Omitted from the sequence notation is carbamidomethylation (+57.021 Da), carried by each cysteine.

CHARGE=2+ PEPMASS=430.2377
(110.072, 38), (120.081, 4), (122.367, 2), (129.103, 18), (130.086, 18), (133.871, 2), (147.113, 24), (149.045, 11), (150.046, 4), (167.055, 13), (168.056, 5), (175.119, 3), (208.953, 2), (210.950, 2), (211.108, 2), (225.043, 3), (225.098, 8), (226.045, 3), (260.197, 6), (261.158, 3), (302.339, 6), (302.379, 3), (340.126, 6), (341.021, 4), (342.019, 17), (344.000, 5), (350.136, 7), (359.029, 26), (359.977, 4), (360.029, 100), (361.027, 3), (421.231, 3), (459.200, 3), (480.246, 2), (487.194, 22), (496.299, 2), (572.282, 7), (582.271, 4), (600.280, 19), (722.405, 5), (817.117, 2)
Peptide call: HSDFLLK [99%]
Modifications: none
Mass error: +1.0 ppm
Share of listed intensity explained: 46%
Bonds covered: 6 of 6
Peaks accounted for: y1 +K at 147.113, y2 +L at 260.197, y6 at 722.405, b2 +HS at 225.098, b3 +D at 340.126, b4 +F at 487.194, b5 +L at 600.280, y1-H2O at 129.103, y1-NH3 at 130.086, b5-H2O at 582.271, a4 at 459.200, a5 at 572.282, precursor-H2O++ at 421.231, internal-SDF at 350.136, imm. H at 110.072, imm. F at 120.081

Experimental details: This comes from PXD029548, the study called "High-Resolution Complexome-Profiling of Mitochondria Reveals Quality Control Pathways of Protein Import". The sample was obtained from Saccharomyces cerevisiae. Sample conditions: material: isolated mitochondria; extract: digitonin-solubilised protein complexes, blue native gel slice; fraction: gel slice 113. For digestion, trypsin was used. MS/MS acquired on Orbitrap Exploris 480.